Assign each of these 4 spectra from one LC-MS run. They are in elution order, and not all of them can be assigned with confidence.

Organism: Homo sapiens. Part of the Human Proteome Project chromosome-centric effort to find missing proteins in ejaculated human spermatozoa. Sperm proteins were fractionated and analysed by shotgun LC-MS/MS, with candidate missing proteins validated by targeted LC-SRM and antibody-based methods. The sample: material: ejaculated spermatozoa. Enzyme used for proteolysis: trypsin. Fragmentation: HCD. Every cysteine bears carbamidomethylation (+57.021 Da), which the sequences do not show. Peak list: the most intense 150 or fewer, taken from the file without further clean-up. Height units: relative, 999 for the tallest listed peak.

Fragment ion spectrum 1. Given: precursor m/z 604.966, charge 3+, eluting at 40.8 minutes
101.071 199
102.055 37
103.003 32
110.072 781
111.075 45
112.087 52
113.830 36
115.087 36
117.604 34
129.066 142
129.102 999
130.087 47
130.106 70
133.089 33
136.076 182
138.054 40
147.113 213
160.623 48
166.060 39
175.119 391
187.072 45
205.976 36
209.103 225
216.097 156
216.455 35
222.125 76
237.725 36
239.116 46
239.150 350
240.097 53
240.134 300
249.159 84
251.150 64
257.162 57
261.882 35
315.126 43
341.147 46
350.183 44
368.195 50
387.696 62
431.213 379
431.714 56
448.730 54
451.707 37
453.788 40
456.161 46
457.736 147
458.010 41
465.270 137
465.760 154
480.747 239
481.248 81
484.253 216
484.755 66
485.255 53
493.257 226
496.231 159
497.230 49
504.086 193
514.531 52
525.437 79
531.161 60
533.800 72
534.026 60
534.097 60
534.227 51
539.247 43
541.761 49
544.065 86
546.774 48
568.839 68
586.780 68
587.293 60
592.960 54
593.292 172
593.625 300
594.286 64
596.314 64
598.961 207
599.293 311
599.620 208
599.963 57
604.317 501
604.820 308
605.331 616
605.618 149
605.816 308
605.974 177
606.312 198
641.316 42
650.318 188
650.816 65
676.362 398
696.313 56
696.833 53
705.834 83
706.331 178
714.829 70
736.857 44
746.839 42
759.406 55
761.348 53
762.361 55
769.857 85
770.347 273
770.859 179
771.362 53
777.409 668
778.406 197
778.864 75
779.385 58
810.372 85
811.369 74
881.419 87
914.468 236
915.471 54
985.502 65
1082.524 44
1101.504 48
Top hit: QKQEGAADAHTASTLER (confidence 99%)
Share of listed intensity explained: 46%; Protein's organism: Homo sapiens
Marked peaks: [(101.071, "a(1)"), (102.055, "Imm-E"), (110.072, "Imm-H"), (111.075, "Imm-H isotope"), (112.087, "Imm-R-NH3"), (129.066, "int. GA"), (175.119, "y(1)"), (187.072, "int. EG"), (209.103, "int. AH"), (239.116, "int. HT"), (239.150, "b(2)-H2O"), (240.134, "b(2)-NH3"), (257.162, "b(2)"), (368.195, "b(3)-NH3"), (431.213, "int. STLE"), (448.730, "y(8)-H2O^2"), (457.736, "y(8)^2"), (484.253, "y(9)-H2O^2"), (484.755, "y(9)-H2O^2 isotope"), (485.255, "y(9)-H2O^2 2nd isotope"), (493.257, "y(9)^2"), (541.761, "y(10)-H2O^2"), (598.961, "precursor-H2O^3"), (599.293, "precursor-NH3^3"), (641.316, "y(13)-H2O^2"), (650.318, "y(13)^2"), (650.816, "y(13)^2 isotope"), (676.362, "y(6)"), (705.834, "y(14)-H2O^2"), (706.331, "y(14)-NH3^2"), (759.406, "y(7)-H2O"), (769.857, "y(15)-H2O^2"), (770.347, "y(15)-NH3^2"), (777.409, "y(7)"), (778.406, "y(7) isotope"), (778.864, "y(15)^2"), (810.372, "b(8)-H2O"), (811.369, "b(8)-H2O isotope"), (881.419, "b(9)-H2O"), (914.468, "y(8)"), (915.471, "y(8) isotope"), (985.502, "y(9)"), (1082.524, "y(10)-H2O")]

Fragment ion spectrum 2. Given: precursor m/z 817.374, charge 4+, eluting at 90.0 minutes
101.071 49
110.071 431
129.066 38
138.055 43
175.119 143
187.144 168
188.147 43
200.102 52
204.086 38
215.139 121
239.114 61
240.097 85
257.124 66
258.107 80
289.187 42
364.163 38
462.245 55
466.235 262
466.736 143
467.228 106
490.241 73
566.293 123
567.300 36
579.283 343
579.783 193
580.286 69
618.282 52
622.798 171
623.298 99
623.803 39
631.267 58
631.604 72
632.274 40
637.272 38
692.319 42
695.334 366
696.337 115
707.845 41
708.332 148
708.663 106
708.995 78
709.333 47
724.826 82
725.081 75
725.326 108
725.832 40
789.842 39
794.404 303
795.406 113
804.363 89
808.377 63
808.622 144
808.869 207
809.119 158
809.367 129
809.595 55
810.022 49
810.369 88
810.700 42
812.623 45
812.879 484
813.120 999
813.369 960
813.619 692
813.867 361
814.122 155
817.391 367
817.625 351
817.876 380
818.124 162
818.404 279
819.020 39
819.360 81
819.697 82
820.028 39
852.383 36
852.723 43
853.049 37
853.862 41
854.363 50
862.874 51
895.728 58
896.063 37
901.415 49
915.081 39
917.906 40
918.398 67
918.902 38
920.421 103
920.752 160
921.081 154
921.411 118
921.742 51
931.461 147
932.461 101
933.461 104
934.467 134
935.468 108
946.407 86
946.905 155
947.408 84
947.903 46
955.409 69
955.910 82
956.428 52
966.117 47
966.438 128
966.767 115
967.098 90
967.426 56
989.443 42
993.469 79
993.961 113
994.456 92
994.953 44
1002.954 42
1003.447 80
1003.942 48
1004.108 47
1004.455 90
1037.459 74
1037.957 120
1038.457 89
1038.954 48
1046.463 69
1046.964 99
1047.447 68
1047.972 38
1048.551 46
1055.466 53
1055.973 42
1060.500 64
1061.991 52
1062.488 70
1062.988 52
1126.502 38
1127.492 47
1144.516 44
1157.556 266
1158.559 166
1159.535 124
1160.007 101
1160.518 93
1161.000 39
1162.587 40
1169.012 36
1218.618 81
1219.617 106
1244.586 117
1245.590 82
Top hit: QQLHGQ[Deamidated]EQGHHGQEEQGLSPEHVEVYER (confidence 30%); QQLHGQEQ[Deamidated]GHHGQEEQGLSPEHVEVYER (confidence 30%); QQ[Deamidated]LHGQEQGHHGQEEQGLSPEHVEVYER (confidence 20%); Q[Deamidated]QLHGQEQGHHGQEEQGLSPEHVEVYER (confidence 15%)
Same sequence; the site is what is uncertain.
Protein's organism: Homo sapiens
Marked peaks for the leading candidate: [(101.071, "a(1)"), (110.071, "Imm-H"), (175.119, "y(1)"), (239.114, "b(2)-H2O"), (240.097, "b(2)-NH3"), (257.124, "b(2)"), (258.107, "int. EQ"), (364.163, "int. PEH"), (466.235, "y(7)^2"), (466.736, "y(7)^2 isotope"), (467.228, "y(3)"), (490.241, "b(4)-NH3"), (566.293, "y(4)"), (567.300, "y(4) isotope"), (579.283, "y(9)^2"), (579.783, "y(9)^2 isotope"), (580.286, "y(9)^2 2nd isotope"), (622.798, "y(10)^2"), (623.298, "y(10)^2 isotope"), (623.803, "y(10)^2 2nd isotope"), (637.272, "b(17)^3"), (695.334, "y(5)"), (696.337, "y(5) isotope"), (707.845, "y(12)^2"), (708.332, "y(18)^3"), (708.663, "y(18)^3 isotope"), (708.995, "y(18)^3 2nd isotope"), (709.333, "y(18)^3 3rd isotope"), (724.826, "b(13)-H2O^2"), (725.326, "b(13)-NH3^2"), (725.832, "b(13)-NH3^2 isotope"), (789.842, "b(14)-NH3^2"), (794.404, "y(6)"), (795.406, "y(6) isotope"), (804.363, "b(7)-H2O"), (812.879, "precursor-H2O^4"), (813.120, "precursor-NH3^4"), (813.369, "precursor-NH3^4 isotope"), (813.619, "precursor-NH3^4 2nd isotope"), (813.867, "precursor-NH3^4 3rd isotope"), (853.862, "b(15)-H2O^2"), (854.363, "b(15)-NH3^2"), (862.874, "b(15)^2"), (917.906, "b(16)-H2O^2"), (918.398, "b(16)-NH3^2"), (918.902, "b(16)-NH3^2 isotope"), (931.461, "y(7)"), (932.461, "y(7) isotope"), (933.461, "y(7) 2nd isotope"), (946.407, "b(17)-H2O^2"), (946.905, "b(17)-NH3^2"), (947.408, "b(17)-NH3^2 isotope"), (947.903, "b(17)-NH3^2 2nd isotope"), (955.409, "b(17)^2"), (955.910, "b(17)^2 isotope"), (956.428, "y(16)-NH3^2"), (966.438, "y(25)^3"), (966.767, "y(25)^3 isotope"), (967.098, "y(25)^3 2nd isotope"), (967.426, "y(25)^3 3rd isotope"), (989.443, "b(9)-H2O"), (993.469, "y(17)^2"), (1002.954, "b(18)-H2O^2"), (1003.447, "b(18)-NH3^2"), (1003.942, "b(18)-NH3^2 isotope"), (1046.463, "b(19)-H2O^2"), (1046.964, "b(19)-NH3^2"), (1055.466, "b(19)^2"), (1055.973, "b(19)^2 isotope"), (1060.500, "y(8)"), (1061.991, "y(18)^2"), (1062.488, "y(18)^2 isotope"), (1062.988, "y(18)^2 2nd isotope"), (1126.502, "b(10)-H2O"), (1127.492, "b(10)-NH3"), (1144.516, "b(10)"), (1157.556, "y(9)"), (1158.559, "y(9) isotope"), (1160.007, "b(21)-NH3^2"), (1160.518, "b(21)-NH3^2 isotope"), (1244.586, "y(10)"), (1245.590, "y(10) isotope")]

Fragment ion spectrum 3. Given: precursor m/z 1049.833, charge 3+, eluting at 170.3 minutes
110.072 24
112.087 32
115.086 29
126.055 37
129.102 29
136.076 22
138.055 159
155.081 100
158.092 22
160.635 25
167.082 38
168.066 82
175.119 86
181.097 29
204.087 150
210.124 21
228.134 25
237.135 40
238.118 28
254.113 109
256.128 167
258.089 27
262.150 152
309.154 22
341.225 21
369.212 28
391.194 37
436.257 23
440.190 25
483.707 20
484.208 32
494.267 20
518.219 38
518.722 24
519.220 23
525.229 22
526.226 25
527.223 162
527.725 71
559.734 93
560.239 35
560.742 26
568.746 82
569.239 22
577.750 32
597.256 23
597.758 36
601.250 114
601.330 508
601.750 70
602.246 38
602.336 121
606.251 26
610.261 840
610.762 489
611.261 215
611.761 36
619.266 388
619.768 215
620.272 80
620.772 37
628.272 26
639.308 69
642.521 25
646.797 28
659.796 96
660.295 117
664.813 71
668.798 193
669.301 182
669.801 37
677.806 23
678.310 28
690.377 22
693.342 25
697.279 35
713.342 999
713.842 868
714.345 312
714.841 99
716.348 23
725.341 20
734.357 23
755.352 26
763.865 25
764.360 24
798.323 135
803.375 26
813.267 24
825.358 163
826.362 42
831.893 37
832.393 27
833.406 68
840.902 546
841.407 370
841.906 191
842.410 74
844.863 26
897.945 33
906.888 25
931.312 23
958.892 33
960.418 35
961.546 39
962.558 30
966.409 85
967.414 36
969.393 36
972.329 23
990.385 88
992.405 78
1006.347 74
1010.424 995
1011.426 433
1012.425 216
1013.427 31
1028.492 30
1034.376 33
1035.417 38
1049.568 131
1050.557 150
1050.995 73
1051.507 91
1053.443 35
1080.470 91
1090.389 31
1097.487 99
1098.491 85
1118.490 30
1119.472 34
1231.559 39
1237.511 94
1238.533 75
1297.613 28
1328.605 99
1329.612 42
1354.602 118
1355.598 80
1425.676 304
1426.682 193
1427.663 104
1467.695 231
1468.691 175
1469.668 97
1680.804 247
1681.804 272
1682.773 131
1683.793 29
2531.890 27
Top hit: SQSHPCTPASTTVIPGTPPLQNCDPIESR (confidence 99%)
Share of listed intensity explained: 55%; Protein's organism: Homo sapiens
Marked peaks: [(110.072, "Imm-H"), (112.087, "Imm-R-NH3"), (155.081, "int. PG"), (158.092, "y(1)-NH3"), (175.119, "y(1)"), (238.118, "int. PAS-H2O"), (256.128, "int. PAS"), (258.089, "int. PC"), (262.150, "y(2)"), (369.212, "int. IPGT"), (391.194, "y(3)"), (436.257, "int. PPLQ"), (440.190, "b(4)"), (483.707, "b(9)^2"), (518.219, "b(10)-H2O^2"), (518.722, "b(10)-H2O^2 isotope"), (519.220, "b(10)-H2O^2 2nd isotope"), (527.223, "b(10)^2"), (527.725, "b(10)^2 isotope"), (568.746, "b(11)-H2O^2"), (569.239, "b(11)-NH3^2"), (577.750, "b(11)^2"), (601.330, "y(5)"), (602.336, "y(5) isotope"), (619.266, "b(12)-H2O^2"), (619.768, "b(12)-H2O^2 isotope"), (620.272, "b(12)-H2O^2 2nd isotope"), (620.772, "b(12)-H2O^2 3rd isotope"), (628.272, "b(12)^2"), (664.813, "y(11)^2"), (668.798, "b(13)-H2O^2"), (669.301, "b(13)-H2O^2 isotope"), (669.801, "b(13)-H2O^2 2nd isotope"), (677.806, "b(13)^2"), (678.310, "b(13)^2 isotope"), (697.279, "b(6)"), (713.342, "y(12)^2"), (713.842, "y(12)^2 isotope"), (714.345, "y(12)^2 2nd isotope"), (714.841, "y(12)^2 3rd isotope"), (716.348, "y(6)"), (725.341, "b(14)-H2O^2"), (734.357, "b(14)^2"), (755.352, "y(13)-NH3^2"), (763.865, "y(13)^2"), (764.360, "y(13)^2 isotope"), (798.323, "b(7)"), (831.893, "y(15)-H2O^2"), (832.393, "y(15)-H2O^2 isotope"), (840.902, "y(15)^2"), (841.407, "y(15)^2 isotope"), (841.906, "y(15)^2 2nd isotope"), (842.410, "y(15)^2 3rd isotope"), (966.409, "b(9)"), (967.414, "b(9) isotope"), (1035.417, "b(10)-H2O"), (1053.443, "b(10)"), (1118.490, "y(9)"), (1231.559, "y(10)"), (1237.511, "b(12)-H2O"), (1297.613, "y(24)-NH3^2"), (1354.602, "b(13)"), (1355.598, "b(13) isotope"), (1425.676, "y(12)"), (1426.682, "y(12) isotope"), (1467.695, "b(14)"), (1468.691, "b(14) isotope"), (1680.804, "y(15)"), (1681.804, "y(15) isotope")]

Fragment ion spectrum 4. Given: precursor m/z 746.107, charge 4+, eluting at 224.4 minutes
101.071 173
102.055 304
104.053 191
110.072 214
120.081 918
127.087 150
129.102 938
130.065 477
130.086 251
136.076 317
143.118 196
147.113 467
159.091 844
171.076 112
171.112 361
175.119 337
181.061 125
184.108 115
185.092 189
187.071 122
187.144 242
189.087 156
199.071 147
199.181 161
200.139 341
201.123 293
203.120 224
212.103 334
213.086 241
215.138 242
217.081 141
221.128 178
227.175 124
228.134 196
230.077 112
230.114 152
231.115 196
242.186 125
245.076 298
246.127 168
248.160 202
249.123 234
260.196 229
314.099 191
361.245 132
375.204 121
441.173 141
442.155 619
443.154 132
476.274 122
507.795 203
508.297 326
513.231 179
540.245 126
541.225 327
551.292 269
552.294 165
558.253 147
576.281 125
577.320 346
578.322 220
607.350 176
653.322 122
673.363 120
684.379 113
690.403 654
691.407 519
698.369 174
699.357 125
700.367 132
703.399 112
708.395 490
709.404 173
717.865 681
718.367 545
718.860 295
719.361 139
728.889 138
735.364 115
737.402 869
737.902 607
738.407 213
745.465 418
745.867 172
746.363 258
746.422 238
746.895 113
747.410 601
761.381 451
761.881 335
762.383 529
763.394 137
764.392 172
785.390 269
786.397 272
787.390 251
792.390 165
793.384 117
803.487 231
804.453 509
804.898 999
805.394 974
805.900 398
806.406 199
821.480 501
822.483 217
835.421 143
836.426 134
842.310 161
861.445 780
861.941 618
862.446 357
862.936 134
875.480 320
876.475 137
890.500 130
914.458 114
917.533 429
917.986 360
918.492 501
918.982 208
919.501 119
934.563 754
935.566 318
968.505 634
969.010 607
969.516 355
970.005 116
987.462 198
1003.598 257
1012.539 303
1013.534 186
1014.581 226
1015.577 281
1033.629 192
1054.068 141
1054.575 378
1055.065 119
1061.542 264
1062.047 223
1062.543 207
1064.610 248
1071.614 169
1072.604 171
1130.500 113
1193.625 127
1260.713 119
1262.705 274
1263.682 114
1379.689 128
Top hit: ESDEGDNLWTLLSSPSTHHIGVCSLAR (confidence 90%)
Share of listed intensity explained: 32%; Protein's organism: Homo sapiens
Marked peaks: [(102.055, "a(1)"), (110.072, "Imm-H"), (159.091, "Imm-W"), (175.119, "y(1)"), (189.087, "a(2)"), (199.071, "b(2)-H2O"), (217.081, "b(2)"), (314.099, "b(3)-H2O"), (717.865, "y(13)^2"), (718.367, "y(13)^2 isotope"), (761.381, "y(14)^2"), (761.881, "y(14)^2 isotope"), (762.383, "y(7)"), (763.394, "y(7) isotope"), (804.898, "y(15)^2"), (805.394, "y(15)^2 isotope"), (805.900, "y(15)^2 2nd isotope"), (806.406, "y(15)^2 3rd isotope"), (842.310, "b(8)-H2O"), (861.445, "y(16)^2"), (861.941, "y(16)^2 isotope"), (862.446, "y(16)^2 2nd isotope"), (875.480, "y(8)"), (917.986, "y(17)^2"), (918.492, "y(17)^2 isotope"), (968.505, "y(18)^2"), (969.010, "y(18)^2 isotope"), (969.516, "y(18)^2 2nd isotope"), (1012.539, "y(9)"), (1013.534, "y(9) isotope"), (1061.542, "y(19)^2"), (1062.047, "y(19)^2 isotope"), (1062.543, "y(19)^2 2nd isotope"), (1130.500, "b(21)-NH3^2")]